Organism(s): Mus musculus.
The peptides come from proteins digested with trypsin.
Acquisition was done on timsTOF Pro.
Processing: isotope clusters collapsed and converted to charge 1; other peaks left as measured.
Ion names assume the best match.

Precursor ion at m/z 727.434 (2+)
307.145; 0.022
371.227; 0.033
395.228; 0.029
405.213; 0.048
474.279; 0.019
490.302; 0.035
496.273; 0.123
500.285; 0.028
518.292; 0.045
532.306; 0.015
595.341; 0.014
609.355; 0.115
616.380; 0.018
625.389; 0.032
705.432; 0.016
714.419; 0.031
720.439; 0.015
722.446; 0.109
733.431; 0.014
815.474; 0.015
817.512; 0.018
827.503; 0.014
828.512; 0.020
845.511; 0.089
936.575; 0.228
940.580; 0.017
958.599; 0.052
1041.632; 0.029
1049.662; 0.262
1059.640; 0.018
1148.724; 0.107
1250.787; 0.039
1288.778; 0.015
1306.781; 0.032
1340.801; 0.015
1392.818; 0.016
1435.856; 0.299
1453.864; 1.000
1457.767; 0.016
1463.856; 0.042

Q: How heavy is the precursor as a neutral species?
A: Subtract 1.00728 from the m/z and multiply the result by 2: 1452.853 Da.

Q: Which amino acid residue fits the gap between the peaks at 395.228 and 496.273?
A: Observed difference: 101.045. Matching residue: threonine (T). Residue mass: 101.048.

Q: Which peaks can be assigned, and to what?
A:
GTVL internal	371.227
y3	395.228
b4	405.213
a5	490.302
y4	496.273
b5-18	500.285
b5	518.292
b10-17^2	595.341
y5	609.355
y10-18^2	616.380
y10^2	625.389
b6-18	714.419
y6	722.446
a7	817.512
b7-18	827.503
b7	845.511
y7	936.575
b8-18	940.580
b8	958.599
b9-18	1041.632
y8	1049.662
b9	1059.640
y9	1148.724
y11-18	1288.778
y11	1306.781
p	1453.864

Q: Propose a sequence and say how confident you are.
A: FGTVLK[hydroxyisobutyryl]IITFTK
Confidence: fairly confident, 90%
Alternatives: none in contention

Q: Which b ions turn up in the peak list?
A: b4, b5, b7, b8 and b9.

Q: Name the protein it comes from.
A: Polypyrimidine tract-binding protein 3 (Ptbp3, Q8BHD7), residues 176 to 187 (shared; other genes: 1).

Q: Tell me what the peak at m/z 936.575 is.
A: The peak at m/z 936.575 is y7: the last 7 residues (KIITFTK), charge 1+.